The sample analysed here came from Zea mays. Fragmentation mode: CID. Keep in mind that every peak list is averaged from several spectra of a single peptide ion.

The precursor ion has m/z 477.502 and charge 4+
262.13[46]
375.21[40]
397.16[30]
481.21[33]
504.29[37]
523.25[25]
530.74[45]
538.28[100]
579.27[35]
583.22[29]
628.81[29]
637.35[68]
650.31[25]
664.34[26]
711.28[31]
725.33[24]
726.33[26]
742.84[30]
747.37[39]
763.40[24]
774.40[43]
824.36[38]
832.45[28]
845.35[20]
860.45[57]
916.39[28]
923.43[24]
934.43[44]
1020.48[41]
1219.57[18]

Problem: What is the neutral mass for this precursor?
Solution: It comes to 1905.979 Da, via (m/z − 1.00728) × 4.

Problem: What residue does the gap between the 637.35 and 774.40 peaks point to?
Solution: Taking the difference yields 137.05, in agreement with histidine (H), residue mass 137.06.

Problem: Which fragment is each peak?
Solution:
m/z 262.13: y2 +DK
m/z 375.21: y3 +I
m/z 538.28: y4 +Y
m/z 637.35: y5 +V
m/z 774.40: y6 +H
m/z 934.43: y7 +C[Carbamidomethyl]
m/z 1219.57: y10 +DGI
m/z 742.84: y13(2+) +GHA
m/z 860.45: b9
m/z 832.45: a9
m/z 397.16: internal C[Carbamidomethyl]HV
m/z 504.29: internal PVLGH

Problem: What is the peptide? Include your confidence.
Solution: IPVLGHADGIC[Carbamidomethyl]HVYIDK (confidence 99%)

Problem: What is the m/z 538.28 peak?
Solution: mz=538.28; ion=y4; description=the last 4 residues (YIDK), charge 1+

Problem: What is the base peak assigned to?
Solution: m/z 538.28 corresponds to y4, i.e. the last 4 residues (YIDK), charge 1+.